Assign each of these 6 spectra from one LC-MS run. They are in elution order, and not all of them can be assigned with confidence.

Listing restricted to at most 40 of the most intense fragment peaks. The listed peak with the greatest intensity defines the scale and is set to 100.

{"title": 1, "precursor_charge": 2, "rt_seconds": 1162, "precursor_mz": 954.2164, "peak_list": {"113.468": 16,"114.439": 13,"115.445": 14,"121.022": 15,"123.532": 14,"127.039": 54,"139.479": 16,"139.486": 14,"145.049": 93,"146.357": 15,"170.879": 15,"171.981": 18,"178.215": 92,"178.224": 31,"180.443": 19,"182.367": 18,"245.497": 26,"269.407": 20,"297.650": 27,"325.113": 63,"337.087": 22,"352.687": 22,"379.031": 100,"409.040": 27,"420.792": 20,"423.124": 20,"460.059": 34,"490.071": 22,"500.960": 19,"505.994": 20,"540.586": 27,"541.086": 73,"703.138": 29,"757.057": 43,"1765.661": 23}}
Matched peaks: none
Proposed peptide: no reliable match

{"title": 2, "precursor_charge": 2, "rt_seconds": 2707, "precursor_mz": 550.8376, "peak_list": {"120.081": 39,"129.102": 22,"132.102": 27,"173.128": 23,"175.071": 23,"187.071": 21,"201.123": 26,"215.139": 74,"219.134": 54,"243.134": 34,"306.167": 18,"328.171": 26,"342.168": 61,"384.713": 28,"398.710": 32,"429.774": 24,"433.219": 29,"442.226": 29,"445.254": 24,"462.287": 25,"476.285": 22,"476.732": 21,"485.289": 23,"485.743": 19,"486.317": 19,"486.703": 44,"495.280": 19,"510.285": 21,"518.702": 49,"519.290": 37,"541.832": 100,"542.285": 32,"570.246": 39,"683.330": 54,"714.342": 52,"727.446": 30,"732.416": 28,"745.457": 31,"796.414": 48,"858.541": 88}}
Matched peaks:
prec-H2O^2+	541.83
y7	858.54
a2	215.14
b2	243.13
y6	745.46
y6-H2O	727.45
y1	132.10
y7^2+	429.77
b8^2+	485.29
b8-H2O^2+	476.29
y8^2+	486.32
Proposed peptide: EILERKTVL
Posterior probability: 0.85
Competing matches: none of these - 0.15

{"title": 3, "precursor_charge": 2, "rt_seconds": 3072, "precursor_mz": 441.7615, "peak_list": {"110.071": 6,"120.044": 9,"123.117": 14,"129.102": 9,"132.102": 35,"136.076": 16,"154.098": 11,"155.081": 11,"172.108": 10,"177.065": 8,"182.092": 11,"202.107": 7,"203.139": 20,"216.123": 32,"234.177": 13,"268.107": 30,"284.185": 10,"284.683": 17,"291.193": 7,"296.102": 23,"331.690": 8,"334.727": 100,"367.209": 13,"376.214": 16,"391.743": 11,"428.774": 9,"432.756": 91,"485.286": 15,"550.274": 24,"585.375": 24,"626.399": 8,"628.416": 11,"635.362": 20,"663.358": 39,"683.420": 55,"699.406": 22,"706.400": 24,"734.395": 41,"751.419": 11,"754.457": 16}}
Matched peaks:
prec-H2O^2+	432.76
y7	683.42
b8-NH3	734.40
b7-NH3	663.36
y1	132.10
b6-NH3	550.27
y2	203.14
b8^2+	376.21
y8	754.46
b8-H2O^2+	367.21
GP internal	155.08
b8	751.42
b2-H2O	182.09
a2	172.11
b7-H2O^2+	331.69
y6	626.40
Proposed peptide: QAGPRGLAL
Posterior probability: 0.95
Competing matches: n/a

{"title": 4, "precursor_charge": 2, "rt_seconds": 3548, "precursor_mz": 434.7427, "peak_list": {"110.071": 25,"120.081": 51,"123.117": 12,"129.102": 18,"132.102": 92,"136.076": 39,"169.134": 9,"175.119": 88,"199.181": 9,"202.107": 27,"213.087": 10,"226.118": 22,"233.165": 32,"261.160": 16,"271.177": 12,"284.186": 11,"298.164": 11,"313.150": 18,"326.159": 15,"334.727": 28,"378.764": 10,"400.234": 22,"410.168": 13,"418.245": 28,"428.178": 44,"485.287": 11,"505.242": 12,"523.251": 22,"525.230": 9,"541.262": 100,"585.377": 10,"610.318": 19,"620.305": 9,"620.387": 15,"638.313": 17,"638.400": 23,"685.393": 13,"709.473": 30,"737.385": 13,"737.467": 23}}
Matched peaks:
b6	541.26
y1	132.10
b5	428.18
b6-H2O	523.25
a7	610.32
b7	638.31
b5-H2O	410.17
b8	737.39
b2	213.09
b7-H2O	620.31
Proposed peptide: PDASGIPVI
Posterior probability: 0.85
Competing matches: none of these - 0.15

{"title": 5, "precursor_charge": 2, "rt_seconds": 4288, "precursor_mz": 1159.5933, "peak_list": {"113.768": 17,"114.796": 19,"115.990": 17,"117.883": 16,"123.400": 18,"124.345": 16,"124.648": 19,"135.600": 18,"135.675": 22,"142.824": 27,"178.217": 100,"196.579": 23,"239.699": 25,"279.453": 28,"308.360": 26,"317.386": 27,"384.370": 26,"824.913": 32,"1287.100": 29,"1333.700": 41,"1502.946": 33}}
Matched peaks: none
Proposed peptide: no confident match

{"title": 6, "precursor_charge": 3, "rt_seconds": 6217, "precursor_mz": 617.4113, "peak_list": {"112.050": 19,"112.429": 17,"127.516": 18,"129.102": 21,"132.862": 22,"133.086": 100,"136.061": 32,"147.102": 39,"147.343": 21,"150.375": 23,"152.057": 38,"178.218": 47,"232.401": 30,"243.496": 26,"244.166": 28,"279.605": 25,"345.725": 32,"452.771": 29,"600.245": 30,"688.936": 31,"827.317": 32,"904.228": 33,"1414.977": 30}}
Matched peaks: none
Proposed peptide: none found

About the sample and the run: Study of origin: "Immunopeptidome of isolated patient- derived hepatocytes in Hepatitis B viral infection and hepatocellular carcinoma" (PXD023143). The sample is from Homo sapiens. Conditions of this sample: extract: HLA-I bound peptides (immunoprecipitation). Take into account that no protease digestion was applied to these peptides. The instrument was Orbitrap Fusion Lumos, and the fragmentation method was HCD.